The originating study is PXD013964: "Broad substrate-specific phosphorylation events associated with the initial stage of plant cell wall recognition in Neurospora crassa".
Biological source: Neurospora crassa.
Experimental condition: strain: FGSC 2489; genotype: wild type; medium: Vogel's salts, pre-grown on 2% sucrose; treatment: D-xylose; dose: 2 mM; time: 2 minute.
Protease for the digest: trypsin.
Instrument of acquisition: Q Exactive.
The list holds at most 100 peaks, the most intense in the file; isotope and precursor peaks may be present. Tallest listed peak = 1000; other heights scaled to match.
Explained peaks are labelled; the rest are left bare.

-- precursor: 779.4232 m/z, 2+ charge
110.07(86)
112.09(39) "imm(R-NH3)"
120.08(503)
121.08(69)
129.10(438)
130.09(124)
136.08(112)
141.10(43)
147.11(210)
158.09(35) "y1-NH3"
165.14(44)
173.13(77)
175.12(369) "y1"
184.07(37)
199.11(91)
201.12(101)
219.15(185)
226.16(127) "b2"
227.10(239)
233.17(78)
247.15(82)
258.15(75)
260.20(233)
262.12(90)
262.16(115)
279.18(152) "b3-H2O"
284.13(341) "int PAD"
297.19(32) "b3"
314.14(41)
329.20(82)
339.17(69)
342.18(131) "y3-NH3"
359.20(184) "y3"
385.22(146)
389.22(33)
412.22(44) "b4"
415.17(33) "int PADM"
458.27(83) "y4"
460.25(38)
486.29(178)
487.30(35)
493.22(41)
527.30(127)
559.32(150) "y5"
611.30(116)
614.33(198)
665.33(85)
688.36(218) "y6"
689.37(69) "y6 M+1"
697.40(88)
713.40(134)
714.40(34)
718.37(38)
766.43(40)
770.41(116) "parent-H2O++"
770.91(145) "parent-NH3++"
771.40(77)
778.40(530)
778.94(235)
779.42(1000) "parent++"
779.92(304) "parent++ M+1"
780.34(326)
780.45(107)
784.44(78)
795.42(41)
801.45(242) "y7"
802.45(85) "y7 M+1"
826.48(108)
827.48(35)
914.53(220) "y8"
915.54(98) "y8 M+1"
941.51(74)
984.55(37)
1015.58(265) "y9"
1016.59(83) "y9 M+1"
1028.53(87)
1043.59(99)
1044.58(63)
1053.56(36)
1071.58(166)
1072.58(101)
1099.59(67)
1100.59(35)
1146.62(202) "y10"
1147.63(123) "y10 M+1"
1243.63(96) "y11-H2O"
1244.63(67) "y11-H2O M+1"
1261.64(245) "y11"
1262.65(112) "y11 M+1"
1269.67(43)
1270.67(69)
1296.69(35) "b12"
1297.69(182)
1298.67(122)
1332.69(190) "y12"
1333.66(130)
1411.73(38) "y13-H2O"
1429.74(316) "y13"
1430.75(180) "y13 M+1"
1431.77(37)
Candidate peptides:
1. KPADMTLLETVPSR | very strong
Modifications: none
Elemental formula: C67H116N18O22S
Matched intensity: 45%
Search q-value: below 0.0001
Protein: EDC4-like protein pdc1 beta-propeller domain-containing protein (NCU05375, V5IPU5)
Observed mass: 1556.832 Da
Order not fixed by the main ion series: none